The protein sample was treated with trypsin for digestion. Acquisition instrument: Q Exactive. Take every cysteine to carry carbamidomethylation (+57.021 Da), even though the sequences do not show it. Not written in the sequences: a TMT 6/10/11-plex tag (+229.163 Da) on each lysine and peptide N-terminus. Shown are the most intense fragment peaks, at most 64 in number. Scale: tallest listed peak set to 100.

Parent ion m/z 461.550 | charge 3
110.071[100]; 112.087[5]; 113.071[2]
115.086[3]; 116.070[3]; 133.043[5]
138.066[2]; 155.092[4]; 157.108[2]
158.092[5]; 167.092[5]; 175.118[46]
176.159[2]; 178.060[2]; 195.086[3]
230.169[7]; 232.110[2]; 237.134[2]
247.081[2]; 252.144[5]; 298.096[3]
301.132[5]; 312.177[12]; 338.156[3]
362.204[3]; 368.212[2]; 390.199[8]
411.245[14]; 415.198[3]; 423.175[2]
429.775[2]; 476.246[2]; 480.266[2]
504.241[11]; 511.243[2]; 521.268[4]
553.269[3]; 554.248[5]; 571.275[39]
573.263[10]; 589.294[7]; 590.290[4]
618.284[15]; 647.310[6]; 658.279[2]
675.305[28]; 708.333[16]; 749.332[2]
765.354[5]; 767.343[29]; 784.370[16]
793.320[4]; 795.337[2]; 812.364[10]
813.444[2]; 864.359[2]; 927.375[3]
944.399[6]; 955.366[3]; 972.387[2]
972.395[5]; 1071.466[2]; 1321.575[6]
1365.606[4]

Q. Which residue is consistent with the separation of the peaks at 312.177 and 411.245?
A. The gap amounts to 99.068; the matching residue is valine (V) at residue mass 99.068.

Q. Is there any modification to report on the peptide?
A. Modifications to report: none.

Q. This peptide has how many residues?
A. It contains 9 residues.

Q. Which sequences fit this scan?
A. CNNGHCVHR [very high]

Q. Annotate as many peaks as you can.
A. {"Imm-H": 110.071, "Imm-R-NH3": 112.087, "Imm-C(cam)": 133.043, "y1-H2O": 157.108, "y1-NH3": 158.092, "int GH-CO": 167.092, "y1": 175.118, "int GH": 195.086, "tag ion": 230.169, "int VH": 237.134, "int HC": 298.096, "y2": 312.177, "a1": 362.204, "b1": 390.199, "y3": 411.245, "int NNGH": 423.175, "a2": 476.246, "b2": 504.241, "y4-NH3": 554.248, "y4": 571.275, "a3": 590.290, "b3": 618.284, "a4": 647.310, "b4-NH3": 658.279, "b4": 675.305, "y5": 708.333, "y6": 765.354, "a5": 784.370, "b5-NH3": 795.337, "b5": 812.364, "a6": 944.399, "b6-NH3": 955.366, "b6": 972.395, "b7": 1071.466}

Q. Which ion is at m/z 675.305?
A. Ion b4 is the peak at m/z 675.305: the first 4 residues (CNNG), charge 1+.

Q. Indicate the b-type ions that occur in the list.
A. b1, b2, b3, b4, b5, b6 and b7.

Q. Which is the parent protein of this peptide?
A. Uncharacterized protein (NEMVEDRAFT_v1g107027, A7S6X5), residues 71 to 79.